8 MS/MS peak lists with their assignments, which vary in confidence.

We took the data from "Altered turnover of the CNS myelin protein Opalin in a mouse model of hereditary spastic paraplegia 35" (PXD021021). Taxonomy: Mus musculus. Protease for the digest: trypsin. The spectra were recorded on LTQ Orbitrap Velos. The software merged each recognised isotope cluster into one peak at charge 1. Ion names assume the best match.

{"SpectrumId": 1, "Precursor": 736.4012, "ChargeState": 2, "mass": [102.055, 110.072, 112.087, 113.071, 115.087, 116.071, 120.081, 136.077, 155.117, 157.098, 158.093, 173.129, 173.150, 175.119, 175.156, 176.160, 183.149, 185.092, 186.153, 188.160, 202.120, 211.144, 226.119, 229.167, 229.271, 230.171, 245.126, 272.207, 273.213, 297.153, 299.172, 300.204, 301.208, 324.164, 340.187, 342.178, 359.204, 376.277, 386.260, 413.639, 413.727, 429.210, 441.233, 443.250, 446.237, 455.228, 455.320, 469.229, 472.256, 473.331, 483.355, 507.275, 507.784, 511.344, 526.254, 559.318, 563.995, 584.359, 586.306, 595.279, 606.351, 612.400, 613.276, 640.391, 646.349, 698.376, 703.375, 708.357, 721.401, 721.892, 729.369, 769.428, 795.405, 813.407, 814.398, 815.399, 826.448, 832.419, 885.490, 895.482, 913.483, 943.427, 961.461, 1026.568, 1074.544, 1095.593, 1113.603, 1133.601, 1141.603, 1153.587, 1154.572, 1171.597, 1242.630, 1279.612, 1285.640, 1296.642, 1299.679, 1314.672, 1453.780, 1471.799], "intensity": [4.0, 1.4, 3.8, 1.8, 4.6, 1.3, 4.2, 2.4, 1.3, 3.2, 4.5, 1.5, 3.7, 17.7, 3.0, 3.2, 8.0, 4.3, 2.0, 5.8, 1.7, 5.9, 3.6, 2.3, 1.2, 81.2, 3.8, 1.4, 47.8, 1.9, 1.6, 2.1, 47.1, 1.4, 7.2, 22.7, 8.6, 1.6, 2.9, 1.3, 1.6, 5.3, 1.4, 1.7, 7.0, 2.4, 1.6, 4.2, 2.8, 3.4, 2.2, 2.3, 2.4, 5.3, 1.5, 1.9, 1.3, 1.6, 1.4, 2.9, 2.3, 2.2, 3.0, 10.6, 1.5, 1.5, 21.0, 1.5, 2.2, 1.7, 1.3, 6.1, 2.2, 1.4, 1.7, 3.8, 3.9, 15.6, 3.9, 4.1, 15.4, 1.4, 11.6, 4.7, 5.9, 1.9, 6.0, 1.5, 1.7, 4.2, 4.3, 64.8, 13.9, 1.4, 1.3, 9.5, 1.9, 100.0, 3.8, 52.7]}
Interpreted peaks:
175.119 → y1+ +R
359.204 → y3+ +PS
446.237 → y4+ +S
559.318 → y5+ +L
646.349 → y6+ +S
703.375 → y7+ +G
832.419 → y8+ +E
961.461 → y9+ +E
1074.544 → y10+ +L
1171.597 → y11+ +P
586.306 → y11++
301.208 → b1+ +[TMT6plex]-A
511.344 → b3+ +PL
640.391 → b4+ +E
769.428 → b5+ +E
826.448 → b6+ +G
913.483 → b7+ +S
1026.568 → b8+ +L
1113.603 → b9+ +S
158.093 → y1-NH3+
245.126 → y2-NH3+
342.178 → y3-NH3+
429.210 → y4-NH3+
1153.587 → y11-H2O+
1154.572 → y11-NH3+
895.482 → b7-H2O+
1095.593 → b9-H2O+
273.213 → a1+
483.355 → a3+
885.490 → a7+
1471.799 → p+
157.098 → int SP-CO
183.149 → int PL-CO
185.092 → int SP
211.144 → int PL
340.187 → int PLE
469.229 → int PLEE
526.254 → int PLEEG
102.055 → imm. E
112.087 → imm. R-NH3
230.171 → tag ion
Suggested sequence: [TMT6plex]-APLEEGSLSPSR
Estimated confidence: 0.99
Monoisotopic mass: 1470.7881 Da; Backbone bonds with an ion: 10 of 11

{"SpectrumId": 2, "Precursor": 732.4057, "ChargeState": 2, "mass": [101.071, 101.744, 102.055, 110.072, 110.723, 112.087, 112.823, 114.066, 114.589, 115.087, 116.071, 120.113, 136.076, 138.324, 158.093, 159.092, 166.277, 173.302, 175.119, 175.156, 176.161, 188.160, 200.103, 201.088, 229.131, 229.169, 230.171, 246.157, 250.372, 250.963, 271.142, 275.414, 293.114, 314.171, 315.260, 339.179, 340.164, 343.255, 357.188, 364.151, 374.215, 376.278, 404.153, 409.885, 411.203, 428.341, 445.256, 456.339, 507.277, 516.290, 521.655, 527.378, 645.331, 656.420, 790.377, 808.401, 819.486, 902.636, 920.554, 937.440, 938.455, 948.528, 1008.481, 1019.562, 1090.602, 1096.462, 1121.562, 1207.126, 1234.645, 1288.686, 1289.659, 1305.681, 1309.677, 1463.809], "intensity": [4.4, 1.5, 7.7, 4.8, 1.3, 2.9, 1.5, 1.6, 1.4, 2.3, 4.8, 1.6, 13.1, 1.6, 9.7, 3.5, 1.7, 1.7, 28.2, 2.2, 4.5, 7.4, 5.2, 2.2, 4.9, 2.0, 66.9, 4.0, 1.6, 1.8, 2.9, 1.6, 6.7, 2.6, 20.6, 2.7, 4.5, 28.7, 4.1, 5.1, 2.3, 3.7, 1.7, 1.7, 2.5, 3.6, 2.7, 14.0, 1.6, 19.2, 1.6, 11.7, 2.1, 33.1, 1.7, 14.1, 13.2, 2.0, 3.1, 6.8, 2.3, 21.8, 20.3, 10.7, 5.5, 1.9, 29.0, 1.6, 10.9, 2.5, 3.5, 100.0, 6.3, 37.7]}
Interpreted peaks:
175.119 → y1+ +R
246.157 → y2+ +A
374.215 → y3+ +Q
445.256 → y4+ +A
516.290 → y5+ +A
645.331 → y6+ +E
808.401 → y7+ +Y
937.440 → y8+ +E
1008.481 → y9+ +A
1121.562 → y10+ +L
343.255 → b1+ +[TMT6plex]-L
456.339 → b2+ +L
527.378 → b3+ +A
656.420 → b4+ +E
819.486 → b5+ +Y
948.528 → b6+ +E
1019.562 → b7+ +A
1090.602 → b8+ +A
158.093 → y1-NH3+
229.131 → y2-NH3+
357.188 → y3-NH3+
315.260 → a1+
428.341 → a2+
1463.809 → p+
200.103 → int AQ
201.088 → int AE
271.142 → int AAQ
293.114 → int EY
314.171 → int LAE
364.151 → int AEY
101.071 → imm. Q
102.055 → imm. E
112.087 → imm. R-NH3
136.076 → imm. Y
230.171 → tag ion
Suggested sequence: [TMT6plex]-LLAEYEAAQAR
Estimated confidence: 0.99
Monoisotopic mass: 1462.7983 Da; Backbone bonds with an ion: 10 of 10

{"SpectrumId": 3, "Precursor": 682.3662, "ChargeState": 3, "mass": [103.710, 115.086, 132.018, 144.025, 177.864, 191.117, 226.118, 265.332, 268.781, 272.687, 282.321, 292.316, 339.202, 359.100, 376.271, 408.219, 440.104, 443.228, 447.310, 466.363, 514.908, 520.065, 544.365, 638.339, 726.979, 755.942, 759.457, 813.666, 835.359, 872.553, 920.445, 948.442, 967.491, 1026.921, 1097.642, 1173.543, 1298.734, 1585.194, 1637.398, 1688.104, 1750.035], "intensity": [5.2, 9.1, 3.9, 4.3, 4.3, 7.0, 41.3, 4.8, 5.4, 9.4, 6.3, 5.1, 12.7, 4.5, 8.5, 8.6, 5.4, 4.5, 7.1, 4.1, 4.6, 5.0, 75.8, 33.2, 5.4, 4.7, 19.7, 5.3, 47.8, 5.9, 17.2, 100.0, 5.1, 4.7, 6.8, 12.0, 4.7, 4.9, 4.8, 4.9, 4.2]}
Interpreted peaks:
376.271 → y1+ +K[TMT6plex]
447.310 → y2+ +A
544.365 → y3+ +P
272.687 → y3++
759.457 → y5+ +SQ
872.553 → y6+ +I
1097.642 → y8+ +PQ
835.359 → b6+
948.442 → b7+ +L
1173.543 → b9+ +PQ
920.445 → a7+
226.118 → int PQ
339.202 → int LPQ
Suggested sequence: [TMT6plex]-MADC[Propionamide]GGLPQISQPAK[TMT6plex]
Estimated confidence: 0.98
Monoisotopic mass: 2044.0851 Da; Backbone bonds with an ion: 7 of 14

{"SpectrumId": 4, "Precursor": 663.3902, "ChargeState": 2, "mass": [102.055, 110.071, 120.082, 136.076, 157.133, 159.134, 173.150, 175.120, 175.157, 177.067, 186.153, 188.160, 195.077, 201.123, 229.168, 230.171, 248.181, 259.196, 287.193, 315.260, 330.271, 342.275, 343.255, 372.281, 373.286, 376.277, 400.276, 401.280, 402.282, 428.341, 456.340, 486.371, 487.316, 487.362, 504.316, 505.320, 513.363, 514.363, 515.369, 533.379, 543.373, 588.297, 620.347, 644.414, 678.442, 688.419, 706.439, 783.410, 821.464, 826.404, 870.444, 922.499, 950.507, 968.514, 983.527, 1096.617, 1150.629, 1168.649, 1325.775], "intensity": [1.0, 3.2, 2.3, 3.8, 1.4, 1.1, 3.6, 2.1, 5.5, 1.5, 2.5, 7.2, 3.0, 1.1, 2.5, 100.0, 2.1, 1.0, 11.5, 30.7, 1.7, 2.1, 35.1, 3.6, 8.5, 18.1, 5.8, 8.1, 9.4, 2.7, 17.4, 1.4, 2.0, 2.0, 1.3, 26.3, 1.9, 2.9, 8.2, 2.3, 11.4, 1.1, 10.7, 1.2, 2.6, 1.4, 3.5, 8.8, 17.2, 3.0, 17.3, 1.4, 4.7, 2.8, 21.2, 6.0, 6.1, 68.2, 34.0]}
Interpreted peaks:
376.277 → y1+ +K[TMT6plex]
505.320 → y2+ +E
620.347 → y3+ +D
783.410 → y4+ +Y
870.444 → y5+ +S
983.527 → y6+ +L
343.255 → b1+ +[TMT6plex]-I
456.340 → b2+ +L
543.373 → b3+ +S
706.439 → b4+ +Y
821.464 → b5+ +D
950.507 → b6+ +E
688.419 → b4-H2O+
315.260 → a1+
428.341 → a2+
678.442 → a4+
1325.775 → p+
201.123 → int LS
102.055 → imm. E
136.076 → imm. Y
230.171 → tag ion
Suggested sequence: [TMT6plex]-ILSYDEK[TMT6plex]
Estimated confidence: 0.99
Monoisotopic mass: 1324.7644 Da; Backbone bonds with an ion: 6 of 6

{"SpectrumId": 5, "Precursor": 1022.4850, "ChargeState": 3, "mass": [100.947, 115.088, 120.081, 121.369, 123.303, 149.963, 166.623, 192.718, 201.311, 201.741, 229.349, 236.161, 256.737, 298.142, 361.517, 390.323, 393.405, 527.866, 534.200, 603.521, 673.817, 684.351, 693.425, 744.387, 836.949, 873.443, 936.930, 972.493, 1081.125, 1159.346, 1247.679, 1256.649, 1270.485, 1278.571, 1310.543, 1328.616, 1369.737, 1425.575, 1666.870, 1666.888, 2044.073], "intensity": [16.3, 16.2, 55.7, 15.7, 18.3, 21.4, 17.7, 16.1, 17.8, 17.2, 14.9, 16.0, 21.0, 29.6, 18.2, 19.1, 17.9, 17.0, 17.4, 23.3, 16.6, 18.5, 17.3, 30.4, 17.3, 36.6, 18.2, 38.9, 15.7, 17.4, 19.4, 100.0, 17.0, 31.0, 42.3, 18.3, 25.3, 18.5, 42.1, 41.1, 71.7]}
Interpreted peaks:
744.387 → y6+
972.493 → y8+ +VE
1256.649 → y11+ +GNL
1369.737 → y12+ +L
1666.870 → y15+ +PEA
298.142 → int PEA
120.081 → imm. F
Suggested sequence: [TMT6plex]-M[Oxidation]C[Propionamide]DPGMTAFEPEALGNLVEGLDFHR
Estimated confidence: 0.30
Also possible: [TMT6plex]-MC[Propionamide]DPGM[Oxidation]TAFEPEALGNLVEGLDFHR - 0.25
Localization is not certain.

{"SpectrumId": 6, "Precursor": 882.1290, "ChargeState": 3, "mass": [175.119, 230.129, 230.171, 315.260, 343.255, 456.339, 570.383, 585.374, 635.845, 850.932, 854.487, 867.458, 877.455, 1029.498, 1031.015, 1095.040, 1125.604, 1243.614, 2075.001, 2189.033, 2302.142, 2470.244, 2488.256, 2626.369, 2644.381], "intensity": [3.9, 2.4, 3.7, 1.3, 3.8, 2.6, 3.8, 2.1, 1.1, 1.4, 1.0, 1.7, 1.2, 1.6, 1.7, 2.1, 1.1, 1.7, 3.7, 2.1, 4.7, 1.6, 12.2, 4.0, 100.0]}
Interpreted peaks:
175.119 → y1+ +R
585.374 → y5+
635.845 → y11++
2075.001 → y18+
2189.033 → y19+ +N
2302.142 → y20+ +I
343.255 → b1+ +[TMT6plex]-L
456.339 → b2+ +I
570.383 → b3+ +N
2470.244 → b20+
1125.604 → y10-NH3+
1029.498 → y18-NH3++
315.260 → a1+
2644.381 → p+
230.171 → tag ion
Suggested sequence: [TMT6plex]-LINPENMGFEQSGQREPLTVR
Estimated confidence: 0.90
Monoisotopic mass: 2643.3642 Da; Backbone bonds with an ion: 6 of 20

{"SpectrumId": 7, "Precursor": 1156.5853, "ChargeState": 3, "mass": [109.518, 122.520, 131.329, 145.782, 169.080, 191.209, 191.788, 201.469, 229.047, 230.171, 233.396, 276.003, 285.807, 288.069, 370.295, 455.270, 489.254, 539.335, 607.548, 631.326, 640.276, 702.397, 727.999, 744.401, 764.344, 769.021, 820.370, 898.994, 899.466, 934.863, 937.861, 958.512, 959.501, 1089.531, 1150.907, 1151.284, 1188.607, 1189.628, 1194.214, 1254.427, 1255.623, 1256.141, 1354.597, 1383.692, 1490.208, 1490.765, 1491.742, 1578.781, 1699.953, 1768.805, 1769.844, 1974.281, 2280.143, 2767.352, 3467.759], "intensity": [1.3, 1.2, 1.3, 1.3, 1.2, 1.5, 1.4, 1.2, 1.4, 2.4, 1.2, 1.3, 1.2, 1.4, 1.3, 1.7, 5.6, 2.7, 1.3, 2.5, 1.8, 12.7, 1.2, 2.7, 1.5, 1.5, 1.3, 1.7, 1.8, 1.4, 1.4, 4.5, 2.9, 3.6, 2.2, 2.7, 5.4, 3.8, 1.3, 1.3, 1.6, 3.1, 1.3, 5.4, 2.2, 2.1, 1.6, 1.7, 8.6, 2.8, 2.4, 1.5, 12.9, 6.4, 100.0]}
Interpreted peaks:
539.335 → y5+
702.397 → y6+ +Y
1768.805 → y15+
2280.143 → y18+ +PGK[TMT6plex]
1255.623 → y20++ +MV
489.254 → b3+ +[TMT6plex]-SGD
631.326 → b5+ +AA
744.401 → b6+ +I
958.512 → b8+ +VD
1089.531 → b9+ +M
1188.607 → b10+ +V
1699.953 → b13+ +PGK[TMT6plex]
898.994 → b14++ +P
1383.692 → b22++
1150.907 → p-NH3+++
3467.759 → p+
230.171 → tag ion
Suggested sequence: [TMT6plex]-SGDAAIVDMVPGK[TMT6plex]PMC[Propionamide]VESFSDYPPLGR
Estimated confidence: 0.90
Monoisotopic mass: 3466.7341 Da; Backbone bonds with an ion: 10 of 27

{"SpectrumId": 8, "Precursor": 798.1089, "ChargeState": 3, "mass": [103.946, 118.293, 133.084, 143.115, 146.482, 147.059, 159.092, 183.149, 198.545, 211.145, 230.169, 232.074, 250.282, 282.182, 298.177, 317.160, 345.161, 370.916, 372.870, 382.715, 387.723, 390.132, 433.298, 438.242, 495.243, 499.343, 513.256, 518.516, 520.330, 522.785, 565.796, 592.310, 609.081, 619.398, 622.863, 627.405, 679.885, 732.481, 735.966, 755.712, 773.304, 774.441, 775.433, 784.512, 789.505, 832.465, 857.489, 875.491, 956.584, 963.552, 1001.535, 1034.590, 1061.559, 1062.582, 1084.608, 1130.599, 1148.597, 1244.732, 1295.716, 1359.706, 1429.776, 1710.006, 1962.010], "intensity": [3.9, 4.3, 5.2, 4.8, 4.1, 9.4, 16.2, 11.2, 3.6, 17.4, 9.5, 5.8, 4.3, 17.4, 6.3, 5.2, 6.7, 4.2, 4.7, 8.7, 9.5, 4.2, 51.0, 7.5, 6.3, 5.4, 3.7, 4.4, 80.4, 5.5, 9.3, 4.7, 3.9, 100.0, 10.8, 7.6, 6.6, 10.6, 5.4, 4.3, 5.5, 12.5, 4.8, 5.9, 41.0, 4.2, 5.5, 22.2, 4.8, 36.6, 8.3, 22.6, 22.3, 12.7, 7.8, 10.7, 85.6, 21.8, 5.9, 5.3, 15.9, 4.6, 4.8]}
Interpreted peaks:
433.298 → y2+ +GK[TMT6plex]
520.330 → y3+ +S
619.398 → y4+ +V
732.481 → y5+ +I
789.505 → y6+ +G
963.552 → y7+ +C[Propionamide]
1034.590 → y8+ +A
1244.732 → y10+ +PL
622.863 → y10++
499.343 → b3+ +[TMT6plex]-IGV
627.405 → b5+ +GA
774.441 → b6+ +M[Oxidation]
875.491 → b7+ +T
1061.559 → b8+ +W
1148.597 → b9+ +S
1429.776 → b12+ +PLA
1084.608 → b9-CH4SO+
1130.599 → b9-H2O+
183.149 → int PL-CO
211.145 → int PL
232.074 → int C[Propionamide]G
282.182 → int PLA
298.177 → int SPL
345.161 → int C[Propionamide]GI
159.092 → imm. W
230.169 → tag ion
Suggested sequence: [TMT6plex]-IGVGAM[Oxidation]TWSPLAC[Propionamide]GIVSGK[TMT6plex]
Estimated confidence: 0.99
Monoisotopic mass: 2391.3060 Da; Backbone bonds with an ion: 13 of 18